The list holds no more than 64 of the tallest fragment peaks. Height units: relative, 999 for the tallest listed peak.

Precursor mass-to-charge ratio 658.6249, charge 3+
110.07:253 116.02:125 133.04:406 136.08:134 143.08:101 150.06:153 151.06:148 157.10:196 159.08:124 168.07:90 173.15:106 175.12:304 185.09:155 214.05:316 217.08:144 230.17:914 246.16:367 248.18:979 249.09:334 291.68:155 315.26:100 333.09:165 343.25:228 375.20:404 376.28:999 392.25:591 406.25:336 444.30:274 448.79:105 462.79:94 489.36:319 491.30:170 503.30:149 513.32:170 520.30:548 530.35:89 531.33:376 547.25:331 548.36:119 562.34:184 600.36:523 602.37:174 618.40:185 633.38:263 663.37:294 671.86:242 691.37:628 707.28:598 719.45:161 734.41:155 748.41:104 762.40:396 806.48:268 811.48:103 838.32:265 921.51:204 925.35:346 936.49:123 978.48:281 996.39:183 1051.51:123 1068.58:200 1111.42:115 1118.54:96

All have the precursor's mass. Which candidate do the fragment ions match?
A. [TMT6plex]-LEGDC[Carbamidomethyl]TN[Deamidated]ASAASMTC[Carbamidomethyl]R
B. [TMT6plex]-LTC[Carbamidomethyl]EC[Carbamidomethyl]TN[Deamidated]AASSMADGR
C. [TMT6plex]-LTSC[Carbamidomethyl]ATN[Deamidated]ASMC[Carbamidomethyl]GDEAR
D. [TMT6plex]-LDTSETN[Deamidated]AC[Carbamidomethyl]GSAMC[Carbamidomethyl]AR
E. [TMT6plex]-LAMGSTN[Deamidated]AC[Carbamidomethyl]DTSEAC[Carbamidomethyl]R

C
Per candidate, the matched b and y ions number 2 for A, 3 for B, 15 for C, 3 for D and 4 for E.

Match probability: 0.99
Annotation: 230.17 -> whole tag; 691.37 -> b4; 707.28 -> y6; 133.04 -> Imm-C(cam); 375.20 -> y3; 762.40 -> b5; 531.33 -> b3; 246.16 -> y2; 925.35 -> y8; 547.25 -> y5; 175.12 -> y1; 663.37 -> a4; 978.48 -> b7; 444.30 -> b2; 838.32 -> y7; 343.25 -> b1; 996.39 -> y9; 513.32 -> b3-18; 333.09 -> C[Carbamidomethyl]GD internal; 734.41 -> a5; 1111.42 -> y10; 315.26 -> a1; 1118.54 -> b9-18